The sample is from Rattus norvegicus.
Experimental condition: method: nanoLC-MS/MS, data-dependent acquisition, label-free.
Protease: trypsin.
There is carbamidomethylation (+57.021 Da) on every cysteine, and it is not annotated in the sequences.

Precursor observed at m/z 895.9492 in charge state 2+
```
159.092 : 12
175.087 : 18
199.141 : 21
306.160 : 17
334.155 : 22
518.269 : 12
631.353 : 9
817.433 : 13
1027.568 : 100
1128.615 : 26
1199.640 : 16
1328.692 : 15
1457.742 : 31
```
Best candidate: FWEEATPLWITNQR [firm, 99%]
Modified residues: none; Calculated monoisotopic mass: 1789.8788 Da; Mass error: +2.8 ppm; Matched intensity: 87%; Protein match: Ectonucleotide pyrophosphatase/phosphodiesterase family member 5 (Enpp5, P84039); Position in protein: 116-129; Measured neutral mass: 1789.884 Da
Marked peaks:
m/z 518.269: y4
m/z 631.353: y5
m/z 817.433: y6
m/z 1027.568: y8
m/z 1128.615: y9
m/z 1199.640: y10
m/z 1328.692: y11
m/z 1457.742: y12
m/z 334.155: b2
m/z 306.160: a2
m/z 159.092: Imm-W